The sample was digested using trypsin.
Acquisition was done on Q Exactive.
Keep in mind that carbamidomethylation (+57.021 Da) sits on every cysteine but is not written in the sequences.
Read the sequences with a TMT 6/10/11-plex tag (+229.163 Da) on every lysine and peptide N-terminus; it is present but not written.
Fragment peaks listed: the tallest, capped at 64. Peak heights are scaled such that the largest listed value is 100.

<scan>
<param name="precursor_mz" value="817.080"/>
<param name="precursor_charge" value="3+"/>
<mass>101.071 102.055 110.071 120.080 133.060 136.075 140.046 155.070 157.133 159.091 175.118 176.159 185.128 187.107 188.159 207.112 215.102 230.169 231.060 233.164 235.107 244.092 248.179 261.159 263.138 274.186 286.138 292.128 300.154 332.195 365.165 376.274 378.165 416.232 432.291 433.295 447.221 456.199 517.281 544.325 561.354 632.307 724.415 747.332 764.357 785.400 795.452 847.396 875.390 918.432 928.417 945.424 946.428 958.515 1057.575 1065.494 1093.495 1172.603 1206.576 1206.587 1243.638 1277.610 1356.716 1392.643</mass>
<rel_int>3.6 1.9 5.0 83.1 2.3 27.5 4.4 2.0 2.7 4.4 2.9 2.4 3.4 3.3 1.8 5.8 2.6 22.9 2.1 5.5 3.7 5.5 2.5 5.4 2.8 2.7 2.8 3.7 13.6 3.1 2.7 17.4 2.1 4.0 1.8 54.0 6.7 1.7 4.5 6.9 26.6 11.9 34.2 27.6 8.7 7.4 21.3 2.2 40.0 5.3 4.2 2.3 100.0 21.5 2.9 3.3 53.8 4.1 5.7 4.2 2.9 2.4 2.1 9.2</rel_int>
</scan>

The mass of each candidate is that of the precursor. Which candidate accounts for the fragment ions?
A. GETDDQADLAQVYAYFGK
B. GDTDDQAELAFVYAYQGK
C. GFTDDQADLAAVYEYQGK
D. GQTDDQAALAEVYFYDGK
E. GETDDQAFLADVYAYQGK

Choice E (GETDDQAFLADVYAYQGK). The matched b and y ions number 8 for A, 8 for B, 4 for C, 2 for D and 19 for E.

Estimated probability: 99%
Identified fragments: 376.274: y1, 433.295: y2, 561.354: y3, 724.415: y4, 795.452: y5, 958.515: y6, 1057.575: y7, 1172.603: y8, 1243.638: y9, 416.232: b2, 517.281: b3, 632.307: b4, 747.332: b5, 875.390: b6, 946.428: b7, 1093.495: b8, 1206.587: b9, 1277.610: b10, 1392.643: b11, 544.325: y3-NH3, 928.417: b7-H2O, 847.396: a6, 918.432: a7, 1065.494: a8, 157.133: int(LA-CO), 185.128: int(LA), 187.107: int(DV-CO), 207.112: int(YA-CO), 215.102: int(DV), 231.060: int(DD), 233.164: int(FL-CO), 235.107: int(YA), 244.092: int(DQ), 261.159: int(FL), 263.138: int(VY), 286.138: int(ADV), 292.128: int(YQ), 300.154: int(LAD), 332.195: int(AFL), 378.165: int(DVY), 447.221: int(FLAD), 101.071: imm Q, 102.055: imm E, 120.080: imm F, 136.075: imm Y, 230.169: intact tag